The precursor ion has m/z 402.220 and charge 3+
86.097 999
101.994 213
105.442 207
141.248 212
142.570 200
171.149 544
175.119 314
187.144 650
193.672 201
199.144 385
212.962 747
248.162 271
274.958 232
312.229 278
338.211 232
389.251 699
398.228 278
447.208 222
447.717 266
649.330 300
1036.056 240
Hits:
- VVLPM(ox)EMTIR [strong, 95%]
- VVLPMEM(ox)TIR [very weak, 5%]
Positional isomers that this scan does not fully resolve.
Molecular formula: C52H93N13O15S2
Theoretical neutral mass: 1203.6356 Da
Intensity explained: 49%
Bonds covered: 5 of 9
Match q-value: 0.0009
Observed mass: 1203.638 Da
Residues the ladder does not order: P4-M5, E6-M7, T8-I9
Fragment ions under the best match: 175.12 -> y1; 389.25 -> y3; 649.33 -> y5; 447.21 -> y7++; 199.14 -> b2; 312.23 -> b3; 171.15 -> a2; 86.10 -> imm L/I

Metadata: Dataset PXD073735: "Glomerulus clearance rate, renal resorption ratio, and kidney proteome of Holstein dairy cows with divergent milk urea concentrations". The sample originates from Bos taurus. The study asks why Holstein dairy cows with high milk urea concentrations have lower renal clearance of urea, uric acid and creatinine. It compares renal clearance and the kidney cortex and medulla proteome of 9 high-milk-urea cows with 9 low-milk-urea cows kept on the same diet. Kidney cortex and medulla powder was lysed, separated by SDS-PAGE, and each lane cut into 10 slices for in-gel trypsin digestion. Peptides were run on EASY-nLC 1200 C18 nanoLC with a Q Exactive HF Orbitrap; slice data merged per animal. Conditions of this sample: strain: German Holstein; material: kidney cortex and medulla; medium: total mixed ration, 15% crude protein. enzyme=trypsin. Data were collected on Q Exactive HF.